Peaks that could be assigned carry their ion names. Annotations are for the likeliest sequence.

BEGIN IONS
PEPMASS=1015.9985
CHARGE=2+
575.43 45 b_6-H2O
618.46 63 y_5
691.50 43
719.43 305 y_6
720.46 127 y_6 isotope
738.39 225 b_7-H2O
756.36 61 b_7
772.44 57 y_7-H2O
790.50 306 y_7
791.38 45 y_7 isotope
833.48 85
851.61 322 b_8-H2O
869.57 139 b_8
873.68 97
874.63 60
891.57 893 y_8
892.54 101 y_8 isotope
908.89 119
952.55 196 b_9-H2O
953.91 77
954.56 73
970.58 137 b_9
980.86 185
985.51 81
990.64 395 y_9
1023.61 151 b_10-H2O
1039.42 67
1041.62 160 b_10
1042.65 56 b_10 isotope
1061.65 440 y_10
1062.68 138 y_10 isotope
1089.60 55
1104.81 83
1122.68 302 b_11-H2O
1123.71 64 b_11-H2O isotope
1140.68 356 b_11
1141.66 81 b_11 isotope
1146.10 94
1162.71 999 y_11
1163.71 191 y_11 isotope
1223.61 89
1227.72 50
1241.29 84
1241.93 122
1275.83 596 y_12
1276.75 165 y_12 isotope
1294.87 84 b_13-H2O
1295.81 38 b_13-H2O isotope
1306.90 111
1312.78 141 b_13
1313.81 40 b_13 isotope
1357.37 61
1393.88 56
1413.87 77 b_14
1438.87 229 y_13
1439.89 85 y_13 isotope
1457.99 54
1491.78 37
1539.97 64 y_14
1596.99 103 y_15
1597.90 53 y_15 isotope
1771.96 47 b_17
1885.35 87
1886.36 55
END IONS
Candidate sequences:
1) GEFTGTYITAVTATS[+27.9949]NEIK [80%]
2) anything else [20%]
Precursor neutral mass: 2029.982 Da

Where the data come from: Species of origin: Homo sapiens. The digestion used trypsin. The mass spectrometer used for acquisition was LTQ Orbitrap Velos. MS2 resolution: low (0.5 m/z tolerance).